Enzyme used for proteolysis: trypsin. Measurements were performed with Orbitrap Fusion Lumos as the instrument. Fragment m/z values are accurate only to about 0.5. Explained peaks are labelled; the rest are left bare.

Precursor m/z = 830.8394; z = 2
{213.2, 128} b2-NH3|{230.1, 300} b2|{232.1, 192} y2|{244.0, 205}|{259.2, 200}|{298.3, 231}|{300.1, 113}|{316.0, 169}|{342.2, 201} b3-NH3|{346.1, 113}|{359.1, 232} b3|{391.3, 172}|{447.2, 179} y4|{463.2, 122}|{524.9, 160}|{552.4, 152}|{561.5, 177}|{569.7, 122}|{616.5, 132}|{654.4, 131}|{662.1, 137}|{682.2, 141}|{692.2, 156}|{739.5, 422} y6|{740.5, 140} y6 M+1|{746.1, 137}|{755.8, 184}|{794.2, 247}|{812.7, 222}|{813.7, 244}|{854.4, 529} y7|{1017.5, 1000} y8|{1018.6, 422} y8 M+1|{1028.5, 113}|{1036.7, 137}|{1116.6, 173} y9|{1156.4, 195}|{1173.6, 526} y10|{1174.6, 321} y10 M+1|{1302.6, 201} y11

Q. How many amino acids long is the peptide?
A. 14 residues in total.

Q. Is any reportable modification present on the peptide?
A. No reportable modification.

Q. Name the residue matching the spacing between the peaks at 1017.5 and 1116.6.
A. The interval measures 99.1 and matches valine (V), residue mass 99.1.

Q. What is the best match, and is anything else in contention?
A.
- DNEEGVYDYENTGR	very high, 99%

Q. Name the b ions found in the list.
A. b2 and b3.

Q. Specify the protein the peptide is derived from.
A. Filaggrin (FLG, P20930), residues 209 to 222.